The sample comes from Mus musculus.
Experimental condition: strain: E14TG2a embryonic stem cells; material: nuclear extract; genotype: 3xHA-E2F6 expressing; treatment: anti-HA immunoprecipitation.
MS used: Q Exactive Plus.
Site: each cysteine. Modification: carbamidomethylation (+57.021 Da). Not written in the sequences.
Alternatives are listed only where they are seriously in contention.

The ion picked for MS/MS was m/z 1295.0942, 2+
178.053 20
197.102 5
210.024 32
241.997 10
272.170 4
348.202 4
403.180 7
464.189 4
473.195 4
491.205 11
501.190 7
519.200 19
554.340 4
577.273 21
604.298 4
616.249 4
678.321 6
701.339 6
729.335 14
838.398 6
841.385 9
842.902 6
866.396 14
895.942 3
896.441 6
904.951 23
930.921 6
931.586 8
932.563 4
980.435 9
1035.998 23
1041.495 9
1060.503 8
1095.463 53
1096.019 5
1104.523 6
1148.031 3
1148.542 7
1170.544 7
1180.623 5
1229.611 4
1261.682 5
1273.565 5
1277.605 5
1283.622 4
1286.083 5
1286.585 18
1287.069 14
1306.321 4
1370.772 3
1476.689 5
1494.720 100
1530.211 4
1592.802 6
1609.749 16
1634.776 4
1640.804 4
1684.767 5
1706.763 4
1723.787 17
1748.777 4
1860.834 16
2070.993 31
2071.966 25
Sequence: MYSHPLHNDPNLETVYTLCER
Certainty: firm, 99%
Other contenders: -
Modifications: only the fixed ones; Theoretical neutral mass: 2588.1788 Da; Bonds covered: 15 of 20; Protein match: Exosome RNA helicase MTR4 (Mtrex, Q9CZU3); Position in protein: 802-822; Precursor neutral mass: 2588.174 Da; Residues the ladder does not order: M1-Y2, P10-N11, T14-V15, C19-R21
Explained peaks: 348.202 (int. HPL) | 464.189 (y_3) | 491.205 (a_4) | 501.190 (b_4-H2O) | 519.200 (b_4) | 577.273 (y_4) | 616.249 (b_5) | 678.321 (y_5) | 701.339 (a_6) | 729.335 (b_6) | 838.398 (a_7) | 841.385 (y_6) | 866.396 (b_7) | 930.921 (y_15^2+) | 980.435 (b_8) | 1035.998 (y_17^2+) | 1041.495 (y_8) | 1095.463 (b_9) | 1096.019 (y_18-NH3^2+) | 1104.523 (y_18^2+) | 1148.031 (y_19^2+) | 1148.542 (y_19^2+ isotope) | 1170.544 (y_9) | 1283.622 (y_10) | 1286.083 (p-H2O^2+) | 1286.585 (p-NH3^2+) | 1287.069 (p-NH3^2+ isotope) | 1476.689 (y_12-H2O) | 1494.720 (y_12) | 1609.749 (y_13) | 1706.763 (y_14-NH3) | 1723.787 (y_14) | 1748.777 (b_15) | 1860.834 (y_15) | 2070.993 (y_17) | 2071.966 (y_17 isotope)